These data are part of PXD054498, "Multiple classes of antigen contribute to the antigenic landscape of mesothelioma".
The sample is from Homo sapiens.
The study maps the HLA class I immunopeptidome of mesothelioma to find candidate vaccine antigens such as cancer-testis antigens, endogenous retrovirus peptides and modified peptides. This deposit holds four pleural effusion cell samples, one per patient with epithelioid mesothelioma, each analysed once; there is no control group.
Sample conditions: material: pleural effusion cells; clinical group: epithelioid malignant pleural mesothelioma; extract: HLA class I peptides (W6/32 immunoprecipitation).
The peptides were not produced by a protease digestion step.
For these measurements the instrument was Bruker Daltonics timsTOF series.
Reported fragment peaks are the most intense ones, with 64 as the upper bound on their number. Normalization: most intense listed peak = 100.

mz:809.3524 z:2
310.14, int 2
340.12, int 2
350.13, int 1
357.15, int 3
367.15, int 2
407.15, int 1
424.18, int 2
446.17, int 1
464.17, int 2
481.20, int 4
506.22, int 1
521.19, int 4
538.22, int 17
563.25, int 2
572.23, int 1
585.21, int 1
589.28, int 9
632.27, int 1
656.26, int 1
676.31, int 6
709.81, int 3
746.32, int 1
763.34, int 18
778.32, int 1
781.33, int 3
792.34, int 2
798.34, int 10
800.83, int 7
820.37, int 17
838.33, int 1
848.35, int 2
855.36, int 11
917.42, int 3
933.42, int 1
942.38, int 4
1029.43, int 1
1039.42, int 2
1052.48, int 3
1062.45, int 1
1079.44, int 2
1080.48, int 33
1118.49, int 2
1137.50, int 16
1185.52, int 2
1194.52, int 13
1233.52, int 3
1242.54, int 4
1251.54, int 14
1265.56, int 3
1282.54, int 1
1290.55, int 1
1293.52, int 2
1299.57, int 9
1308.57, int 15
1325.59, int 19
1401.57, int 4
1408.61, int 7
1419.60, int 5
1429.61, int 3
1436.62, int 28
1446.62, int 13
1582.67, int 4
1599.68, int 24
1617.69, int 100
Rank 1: GNFGGRSSGPYGGGGQY
Reliability: almost certain
Mods: none; Formula: C69H96N22O24; Theoretical neutral mass: 1616.6968 Da; Precursor error: -4.0 ppm; Explained intensity: 83%; Bond coverage: 15 of 16; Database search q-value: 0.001; Stretches of unproven order: G1-N2
Annotated peaks: y2 310.14; y3 367.15; y4 424.18; y5 481.20; y6 538.22; y8 798.34; y9 855.36; y10 942.38; y11 1029.43; y12 1185.52; y13 1242.54; y14 1299.57; y15 1446.62; b6 589.28; b7 676.31; b8 763.34; b9 820.37; b10 917.42; b11 1080.48; b12 1137.50; b13 1194.52; b14 1251.54; b15 1308.57; b16 1436.62; y3-NH3 350.13; y4-NH3 407.15; y5-NH3 464.17; y6-NH3 521.19; y9-NH3 838.33; y14-NH3 1282.54; y15-NH3 1429.61; b8-NH3 746.32; b11-H2O 1062.45; b14-H2O 1233.52; b15-H2O 1290.55; b16-NH3 1419.60; b16-H2O++ 709.81; a11 1052.48; a16 1408.61; precursor-NH3++ 800.83; precursor 1617.69